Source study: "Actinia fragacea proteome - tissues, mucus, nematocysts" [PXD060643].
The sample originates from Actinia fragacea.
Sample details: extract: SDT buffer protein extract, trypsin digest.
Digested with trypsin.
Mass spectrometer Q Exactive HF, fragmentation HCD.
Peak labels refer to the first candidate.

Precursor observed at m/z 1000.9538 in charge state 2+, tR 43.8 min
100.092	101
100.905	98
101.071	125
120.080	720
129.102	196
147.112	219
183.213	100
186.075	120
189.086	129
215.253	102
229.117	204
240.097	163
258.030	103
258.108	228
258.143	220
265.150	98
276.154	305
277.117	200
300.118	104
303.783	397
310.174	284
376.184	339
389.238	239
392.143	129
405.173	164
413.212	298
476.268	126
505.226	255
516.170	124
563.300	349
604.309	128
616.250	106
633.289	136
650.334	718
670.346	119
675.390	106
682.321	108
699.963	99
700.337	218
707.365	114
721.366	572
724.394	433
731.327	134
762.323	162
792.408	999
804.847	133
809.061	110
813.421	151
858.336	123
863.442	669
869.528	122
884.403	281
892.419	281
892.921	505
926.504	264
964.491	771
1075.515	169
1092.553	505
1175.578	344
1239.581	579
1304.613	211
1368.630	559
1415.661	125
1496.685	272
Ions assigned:
147.11 y1+ +K
276.15 y2+ +E
389.24 y3+ +L
476.27 y4+ +S
563.30 y5+ +S
650.33 y6+ +S
721.37 y7+ +A
792.41 y8+ +A
863.44 y9+ +A
964.49 y10+ +T
1092.55 y11+ +Q
1239.58 y12+ +M[Oxidation]
1368.63 y13+ +E
1496.69 y14+ +Q
229.12 b2+ +LD
376.18 b3+ +F
505.23 b4+ +E
633.29 b5+ +Q
762.32 b6+ +E
129.10 y1-H2O+
258.14 y2-H2O+
1075.52 y11-NH3+
1175.58 y12-CH4SO+
804.85 y15-NH3++
240.10 int(EQ-H2O)
258.11 int(EQ)
277.12 int(FE)
392.14 int(DFE)
405.17 int(FEQ)
101.07 imm(Q)
120.08 imm(F)
Proposed peptide: LDFEQEM[Oxidation]QTAAASSSLEK - 99%
Chemical formula: C83H133N21O34S
Intensity explained: 65%
Cleavages seen: 16 of 17
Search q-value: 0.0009
Precursor neutral mass: 1999.893 Da
Specificity: one end was not made by the enzyme
Residues the ladder does not order: L1-D2